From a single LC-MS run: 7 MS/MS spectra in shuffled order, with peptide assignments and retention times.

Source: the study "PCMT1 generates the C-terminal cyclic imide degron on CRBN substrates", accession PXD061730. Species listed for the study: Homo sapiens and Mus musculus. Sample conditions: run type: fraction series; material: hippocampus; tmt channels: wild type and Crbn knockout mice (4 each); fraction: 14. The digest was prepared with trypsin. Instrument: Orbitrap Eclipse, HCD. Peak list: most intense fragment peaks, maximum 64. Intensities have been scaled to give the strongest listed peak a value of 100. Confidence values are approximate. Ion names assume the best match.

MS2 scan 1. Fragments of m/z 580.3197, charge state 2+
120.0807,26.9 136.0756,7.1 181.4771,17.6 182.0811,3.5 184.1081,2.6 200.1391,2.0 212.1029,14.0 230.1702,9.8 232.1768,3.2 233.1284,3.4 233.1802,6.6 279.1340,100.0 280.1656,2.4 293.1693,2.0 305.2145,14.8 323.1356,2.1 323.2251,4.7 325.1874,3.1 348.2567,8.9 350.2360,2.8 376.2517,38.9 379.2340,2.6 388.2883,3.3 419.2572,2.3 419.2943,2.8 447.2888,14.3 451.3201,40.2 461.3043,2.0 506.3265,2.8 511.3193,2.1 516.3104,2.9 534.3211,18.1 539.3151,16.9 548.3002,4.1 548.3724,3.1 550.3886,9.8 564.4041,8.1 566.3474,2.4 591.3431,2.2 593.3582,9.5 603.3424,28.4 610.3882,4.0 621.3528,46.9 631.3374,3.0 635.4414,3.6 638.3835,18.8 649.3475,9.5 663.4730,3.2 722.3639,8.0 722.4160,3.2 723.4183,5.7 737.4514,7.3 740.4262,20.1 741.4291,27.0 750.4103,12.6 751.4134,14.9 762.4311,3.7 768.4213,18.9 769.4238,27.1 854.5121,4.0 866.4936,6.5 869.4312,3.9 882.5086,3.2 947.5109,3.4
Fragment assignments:
y1+ +Y 182.0811
y2+ +P 279.1340
b1+ +[TMTpro]-A 376.2517
b2+ +A 447.2888
b3+ +S 534.3211
b4+ +S 621.3528
b5+ +F 768.4213
b3-H2O+ 516.3104
b4-H2O+ 603.3424
b5-H2O+ 750.4103
a1+ 348.2567
a2+ 419.2943
a3+ 506.3265
a4+ 593.3582
a5+ 740.4262
imm(F) 120.0807
imm(Y) 136.0756
intact tag 305.2145
Interpretation: [TMTpro]-AASSFIPY
Confidence: secure, 99%
Runners-up: none found
Elution time: 111.1 minutes

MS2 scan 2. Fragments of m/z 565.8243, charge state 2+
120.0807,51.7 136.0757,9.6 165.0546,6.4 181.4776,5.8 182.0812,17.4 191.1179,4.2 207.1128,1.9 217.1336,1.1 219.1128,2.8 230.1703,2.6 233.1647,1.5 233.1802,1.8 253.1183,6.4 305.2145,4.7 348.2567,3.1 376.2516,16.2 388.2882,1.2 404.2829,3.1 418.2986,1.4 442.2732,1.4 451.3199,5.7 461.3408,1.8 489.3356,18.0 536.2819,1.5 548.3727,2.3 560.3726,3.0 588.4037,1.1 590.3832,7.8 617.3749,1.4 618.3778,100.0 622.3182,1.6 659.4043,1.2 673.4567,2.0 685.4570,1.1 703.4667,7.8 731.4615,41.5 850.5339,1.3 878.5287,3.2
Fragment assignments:
y1+ +Y 182.0812
y2+ +A 253.1183
b1+ +[TMTpro]-A 376.2516
b2+ +L 489.3356
b3+ +E 618.3778
b4+ +I 731.4615
b5+ +F 878.5287
a1+ 348.2567
a2+ 461.3408
a3+ 590.3832
a4+ 703.4667
a5+ 850.5339
int(FA-CO) 191.1179
int(FA) 219.1128
imm(F) 120.0807
imm(Y) 136.0757
intact tag 305.2145
Interpretation: [TMTpro]-ALEIFAY
Confidence: secure, 99%
Runners-up: none found
Elution time: 138.8 minutes

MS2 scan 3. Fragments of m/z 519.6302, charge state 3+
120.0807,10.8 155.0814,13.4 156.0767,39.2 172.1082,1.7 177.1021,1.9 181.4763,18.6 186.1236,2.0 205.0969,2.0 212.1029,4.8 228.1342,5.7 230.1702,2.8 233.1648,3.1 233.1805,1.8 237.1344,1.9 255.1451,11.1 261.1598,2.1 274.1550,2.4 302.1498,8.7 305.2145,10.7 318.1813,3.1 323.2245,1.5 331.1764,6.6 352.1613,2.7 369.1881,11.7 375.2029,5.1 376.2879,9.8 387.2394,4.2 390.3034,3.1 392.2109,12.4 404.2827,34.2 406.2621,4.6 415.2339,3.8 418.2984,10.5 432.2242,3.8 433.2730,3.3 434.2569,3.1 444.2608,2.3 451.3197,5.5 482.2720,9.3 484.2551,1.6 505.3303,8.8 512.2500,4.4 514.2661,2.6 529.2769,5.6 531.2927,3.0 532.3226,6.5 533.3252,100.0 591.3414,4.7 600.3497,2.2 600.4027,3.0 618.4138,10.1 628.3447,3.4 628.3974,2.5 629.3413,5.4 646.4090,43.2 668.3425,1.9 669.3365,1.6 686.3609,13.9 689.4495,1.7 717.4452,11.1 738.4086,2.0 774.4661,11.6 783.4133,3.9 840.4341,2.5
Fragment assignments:
y1+ +H 156.0767
y2+ +V 255.1451
y3+ +N 369.1881
y4+ +I 482.2720
y5+ +F 629.3413
y6+ +G 686.3609
y7+ +P 783.4133
y7++ 392.2109
y8+ +G 840.4341
b1+ +[TMTpro]-V 404.2827
b2+ +E 533.3252
b3+ +I 646.4090
b4+ +A 717.4452
b5+ +G 774.4661
y2-H2O+ 237.1344
y3-NH3+ 352.1613
y6-NH3+ 669.3365
b3-H2O+ 628.3974
a1+ 376.2879
a2+ 505.3303
a3+ 618.4138
a4+ 689.4495
int(GP) 155.0814
int(GF-CO) 177.1021
int(GF) 205.0969
int(GPG) 212.1029
int(IN) 228.1342
int(FI-CO) 233.1648
int(FI) 261.1598
int(PGF) 302.1498
int(GFI) 318.1813
int(FIN) 375.2029
int(PGFI) 415.2339
int(GFIN) 432.2242
int(PGFIN) 529.2769
int(PGFINV) 628.3447
imm(F) 120.0807
intact tag 305.2145
Interpretation: [TMTpro]-VEIAGPGFINVH
Confidence: secure, 99%
Runners-up: none found
Elution time: 118.6 minutes

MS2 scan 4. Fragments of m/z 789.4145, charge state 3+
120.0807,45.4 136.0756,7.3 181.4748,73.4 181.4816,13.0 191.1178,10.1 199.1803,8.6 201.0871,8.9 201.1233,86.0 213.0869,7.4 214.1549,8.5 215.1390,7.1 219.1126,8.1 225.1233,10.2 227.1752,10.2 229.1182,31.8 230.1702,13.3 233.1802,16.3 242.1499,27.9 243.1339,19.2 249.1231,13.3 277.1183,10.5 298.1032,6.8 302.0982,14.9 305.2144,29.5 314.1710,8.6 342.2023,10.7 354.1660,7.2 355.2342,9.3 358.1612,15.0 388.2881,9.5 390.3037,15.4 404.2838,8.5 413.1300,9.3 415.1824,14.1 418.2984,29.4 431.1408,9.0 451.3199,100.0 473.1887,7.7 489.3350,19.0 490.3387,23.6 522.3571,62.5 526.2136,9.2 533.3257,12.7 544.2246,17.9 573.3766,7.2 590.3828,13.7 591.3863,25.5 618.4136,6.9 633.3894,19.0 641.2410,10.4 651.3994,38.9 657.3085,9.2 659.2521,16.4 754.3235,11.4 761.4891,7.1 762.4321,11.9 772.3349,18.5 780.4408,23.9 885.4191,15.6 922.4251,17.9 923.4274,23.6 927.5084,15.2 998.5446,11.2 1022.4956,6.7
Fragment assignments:
y1+ +K[TMTpro] 451.3199
y2+ +A 522.3571
y3+ +E 651.3994
y4+ +E 780.4408
y5+ +F 927.5084
y6+ +A 998.5446
b2+ +DL 229.1182
b3+ +E 358.1612
b4+ +D 473.1887
b5+ +A 544.2246
b6+ +D 659.2521
b7+ +L 772.3349
b8+ +L 885.4191
y3-H2O+ 633.3894
y4-H2O+ 762.4321
b5-H2O+ 526.2136
b6-H2O+ 641.2410
b7-H2O+ 754.3235
a2+ 201.1233
int(AF-CO) 191.1178
int(LL-CO) 199.1803
int(EA) 201.0871
int(IQ-CO) 214.1549
int(LE-CO) 215.1390
int(AF) 219.1126
int(LE-H2O) 225.1233
int(LL) 227.1752
int(IQ) 242.1499
int(LE) 243.1339
int(FE-CO) 249.1231
int(FE) 277.1183
int(DAD) 302.0982
int(LEA) 314.1710
int(DLL) 342.2023
int(LIQ) 355.2342
int(DADL) 415.1824
int(EDAD) 431.1408
imm(F) 120.0807
intact tag 305.2144
Interpretation: DLEDADLLIQLEAFEEAK[TMTpro]
Confidence: secure, 99%
Runners-up: none found
Elution time: 161.2 minutes

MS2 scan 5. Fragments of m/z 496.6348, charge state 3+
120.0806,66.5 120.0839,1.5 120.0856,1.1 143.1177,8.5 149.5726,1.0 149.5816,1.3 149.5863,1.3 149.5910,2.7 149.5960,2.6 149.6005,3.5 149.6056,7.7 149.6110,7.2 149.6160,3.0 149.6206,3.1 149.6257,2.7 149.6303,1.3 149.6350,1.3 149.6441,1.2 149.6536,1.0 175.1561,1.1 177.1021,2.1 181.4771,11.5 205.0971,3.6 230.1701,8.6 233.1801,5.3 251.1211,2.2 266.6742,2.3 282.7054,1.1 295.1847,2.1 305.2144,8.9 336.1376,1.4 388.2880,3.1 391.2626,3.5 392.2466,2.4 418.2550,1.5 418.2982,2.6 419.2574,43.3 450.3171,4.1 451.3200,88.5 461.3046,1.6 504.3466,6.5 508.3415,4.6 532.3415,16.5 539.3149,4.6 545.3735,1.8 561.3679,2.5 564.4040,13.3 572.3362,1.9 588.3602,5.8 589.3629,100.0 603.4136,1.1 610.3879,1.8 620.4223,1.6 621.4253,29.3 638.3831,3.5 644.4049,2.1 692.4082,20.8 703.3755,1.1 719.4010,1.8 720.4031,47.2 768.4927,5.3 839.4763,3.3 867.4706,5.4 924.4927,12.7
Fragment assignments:
y1+ +K[TMTpro] 451.3200
y2+ +I 564.4040
y2++ 282.7054
y3+ +G 621.4253
y4+ +F 768.4927
b1+ +[TMTpro]-N 419.2574
b2+ +L 532.3415
b3+ +G 589.3629
b4+ +M 720.4031
b5+ +F 867.4706
b6+ +G 924.4927
y3-H2O+ 603.4136
b3-NH3+ 572.3362
b4-NH3+ 703.3755
a1+ 391.2626
a2+ 504.3466
a3+ 561.3679
a4+ 692.4082
a5+ 839.4763
int(FG-CO) 177.1021
int(FG) 205.0971
int(GMF) 336.1376
imm(F) 120.0806
intact tag 305.2144
Interpretation: [TMTpro]-NLGMFGIK[TMTpro]
Confidence: secure, 99%
Runners-up: none found
Elution time: 127.8 minutes

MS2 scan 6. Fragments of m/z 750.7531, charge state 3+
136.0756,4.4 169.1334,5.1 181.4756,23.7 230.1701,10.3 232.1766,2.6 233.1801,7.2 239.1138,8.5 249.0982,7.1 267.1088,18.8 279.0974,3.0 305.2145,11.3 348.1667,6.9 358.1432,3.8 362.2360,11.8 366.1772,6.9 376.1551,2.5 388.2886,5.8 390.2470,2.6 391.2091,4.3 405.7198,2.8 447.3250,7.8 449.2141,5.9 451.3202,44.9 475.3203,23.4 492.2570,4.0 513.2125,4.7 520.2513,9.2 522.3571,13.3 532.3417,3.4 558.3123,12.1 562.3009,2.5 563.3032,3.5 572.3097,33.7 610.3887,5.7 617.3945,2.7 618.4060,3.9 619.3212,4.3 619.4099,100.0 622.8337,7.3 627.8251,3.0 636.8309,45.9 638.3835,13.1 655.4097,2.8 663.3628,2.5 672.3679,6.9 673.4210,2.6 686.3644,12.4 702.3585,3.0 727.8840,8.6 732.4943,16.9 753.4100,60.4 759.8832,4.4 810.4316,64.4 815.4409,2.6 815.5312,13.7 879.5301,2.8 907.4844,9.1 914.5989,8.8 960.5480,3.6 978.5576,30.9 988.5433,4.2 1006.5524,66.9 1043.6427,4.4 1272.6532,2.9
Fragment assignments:
y1+ +K[TMTpro] 451.3202
y2+ +A 522.3571
y3+ +P 619.4099
y4+ +L 732.4943
y5+ +M[Oxidation] 879.5301
b1+ +[TMTpro]-G 362.2360
b2+ +L 475.3203
b3+ +Y 638.3835
b4+ +D 753.4100
b5+ +G 810.4316
b6+ +P 907.4844
b7+ +V 1006.5524
b8++ +H 572.3097
b9+ +E 1272.6532
b9++ 636.8309
b10++ +V 686.3644
b11++ +M[Oxidation] 759.8832
y5-CH4SO+ 815.5312
y6-CH4SO+ 914.5989
y7-CH4SO+ 1043.6427
b7-H2O+ 988.5433
b8-H2O++ 563.3032
b9-H2O++ 627.8251
a2+ 447.3250
a3+ 610.3887
a7+ 978.5576
int(HE-CO) 239.1138
int(HE-H2O) 249.0982
int(HE) 267.1088
int(YD) 279.0974
int(VHE-H2O) 348.1667
int(EVM[Oxidation]-H2O) 358.1432
int(VHE) 366.1772
int(EVM[Oxidation]) 376.1551
int(GPVH) 391.2091
int(HEVM[Oxidation]) 513.2125
int(PVHEV) 562.3009
imm(Y) 136.0756
intact tag 305.2145
Interpretation: [TMTpro]-GLYDGPVHEVM[Oxidation]LPAK[TMTpro]
Confidence: secure, 99%
Runners-up: none found
Elution time: 115.0 minutes

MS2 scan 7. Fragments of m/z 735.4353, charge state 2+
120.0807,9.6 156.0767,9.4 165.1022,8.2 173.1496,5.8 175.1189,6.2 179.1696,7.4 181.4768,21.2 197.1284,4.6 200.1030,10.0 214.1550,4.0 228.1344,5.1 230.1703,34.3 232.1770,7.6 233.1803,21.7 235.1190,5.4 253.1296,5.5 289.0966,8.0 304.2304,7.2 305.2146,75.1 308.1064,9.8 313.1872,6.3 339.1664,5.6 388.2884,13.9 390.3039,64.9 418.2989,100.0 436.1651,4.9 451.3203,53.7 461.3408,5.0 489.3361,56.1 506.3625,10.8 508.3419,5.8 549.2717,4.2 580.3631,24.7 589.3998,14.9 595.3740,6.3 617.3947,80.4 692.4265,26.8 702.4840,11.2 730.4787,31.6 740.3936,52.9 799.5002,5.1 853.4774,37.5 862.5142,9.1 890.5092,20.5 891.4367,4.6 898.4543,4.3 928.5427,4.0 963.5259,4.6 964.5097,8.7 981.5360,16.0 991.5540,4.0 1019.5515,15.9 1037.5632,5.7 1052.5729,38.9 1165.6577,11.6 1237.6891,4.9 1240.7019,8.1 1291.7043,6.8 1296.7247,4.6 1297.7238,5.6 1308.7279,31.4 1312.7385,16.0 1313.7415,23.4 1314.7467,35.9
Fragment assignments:
y1+ +K[TMTpro] 451.3203
y2+ +E 580.3631
y3+ +C[Carbamidomethyl] 740.3936
y4+ +L 853.4774
y5+ +Q 981.5360
y6+ +A 1052.5729
b1+ +[TMTpro]-I 418.2989
b2+ +A 489.3361
b3+ +Q 617.3947
b4+ +L 730.4787
b5+ +C[Carbamidomethyl] 890.5092
b6+ +E 1019.5515
y5-H2O+ 963.5259
y5-NH3+ 964.5097
a1+ 390.3039
a2+ 461.3408
a3+ 589.3998
a4+ 702.4840
a5+ 862.5142
a6+ 991.5540
int(AQ) 200.1030
int(AQL) 313.1872
intact tag 305.2146
Interpretation: [TMTpro]-IAQLC[Carbamidomethyl]EK[TMTpro]
Confidence: secure, 99%
Runners-up: none found
Elution time: 93.6 minutes